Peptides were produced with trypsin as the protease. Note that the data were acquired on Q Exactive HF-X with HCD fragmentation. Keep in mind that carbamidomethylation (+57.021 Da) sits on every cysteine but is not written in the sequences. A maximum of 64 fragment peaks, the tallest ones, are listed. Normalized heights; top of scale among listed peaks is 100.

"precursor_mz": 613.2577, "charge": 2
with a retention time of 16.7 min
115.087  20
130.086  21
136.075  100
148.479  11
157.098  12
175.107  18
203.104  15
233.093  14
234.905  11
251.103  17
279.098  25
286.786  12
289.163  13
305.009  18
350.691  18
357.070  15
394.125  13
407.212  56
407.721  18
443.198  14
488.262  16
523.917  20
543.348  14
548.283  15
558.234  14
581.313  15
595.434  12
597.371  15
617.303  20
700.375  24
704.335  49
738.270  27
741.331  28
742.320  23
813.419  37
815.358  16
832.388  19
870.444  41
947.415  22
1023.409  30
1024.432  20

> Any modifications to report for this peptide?
No, none to report.

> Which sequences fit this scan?
YDDQSEQNAR, very strong

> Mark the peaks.
y4	488.26
y5	617.30
y6	704.34
y7	832.39
y8	947.42
b2	279.10
b3	394.13
b6	738.27
y7-NH3	815.36
a2	251.10
Y immonium	136.08

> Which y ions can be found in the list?
y4, y5, y6, y7 and y8.

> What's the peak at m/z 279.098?
mz=279.098; ion=b2; description=the first 2 residues (YD), charge 1+